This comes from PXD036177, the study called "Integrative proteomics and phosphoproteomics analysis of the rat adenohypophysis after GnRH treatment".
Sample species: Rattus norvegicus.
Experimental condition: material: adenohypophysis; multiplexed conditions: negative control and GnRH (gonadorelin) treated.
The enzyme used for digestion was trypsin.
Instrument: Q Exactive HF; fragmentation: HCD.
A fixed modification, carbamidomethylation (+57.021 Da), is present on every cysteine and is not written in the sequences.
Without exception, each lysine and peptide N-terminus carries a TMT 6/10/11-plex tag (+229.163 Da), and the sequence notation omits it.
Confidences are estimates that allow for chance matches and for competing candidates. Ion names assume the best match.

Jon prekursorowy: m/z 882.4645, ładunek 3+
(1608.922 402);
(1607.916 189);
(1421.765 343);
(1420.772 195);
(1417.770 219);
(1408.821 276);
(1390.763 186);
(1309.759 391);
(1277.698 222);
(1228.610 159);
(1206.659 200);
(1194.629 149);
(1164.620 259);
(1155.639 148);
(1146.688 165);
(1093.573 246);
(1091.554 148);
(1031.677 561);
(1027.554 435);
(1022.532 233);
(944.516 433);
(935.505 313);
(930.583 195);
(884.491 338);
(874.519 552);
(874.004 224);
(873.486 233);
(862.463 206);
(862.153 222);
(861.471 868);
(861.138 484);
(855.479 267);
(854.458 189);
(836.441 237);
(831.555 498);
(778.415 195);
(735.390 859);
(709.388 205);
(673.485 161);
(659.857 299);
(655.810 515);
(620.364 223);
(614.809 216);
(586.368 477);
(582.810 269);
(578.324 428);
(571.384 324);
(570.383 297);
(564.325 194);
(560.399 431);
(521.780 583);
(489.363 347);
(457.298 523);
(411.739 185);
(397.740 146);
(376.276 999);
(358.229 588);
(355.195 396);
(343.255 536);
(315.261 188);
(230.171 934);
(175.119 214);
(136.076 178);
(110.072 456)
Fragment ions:
175.119 → y1 +R
586.368 → y5
873.486 → y8 +TAD
944.516 → y9 +A
1091.554 → y10 +M[Oxidation]
1228.610 → y11 +H
614.809 → y11^2
709.388 → b4
355.195 → b4^2
411.739 → b5^2 +I
521.780 → b7^2 +YG
1155.639 → b8 +L
578.324 → b8^2
659.857 → b9^2 +Y
1417.770 → b10 +V
855.479 → y8-H2O
1027.554 → y10-CH4SO
1164.620 → y11-CH4SO
582.810 → y11-CH4SO^2
110.072 → immonium H
136.076 → immonium Y
230.171 → tag ion
Interpretation: DIHNIYGLYVHM[Oxidation]ATADGLIQR - very high
PTMs: oxidation on M12 | Theoretical neutral mass: 2644.3634 Da | Error: +3.1 ppm | Intensity explained: 33% | Cleavages seen: 11 of 20 | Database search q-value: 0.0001 | Measured neutral mass: 2644.372 Da | Order taken from the database: D1-N4, Y6-G7, T14-D16, G17-Q20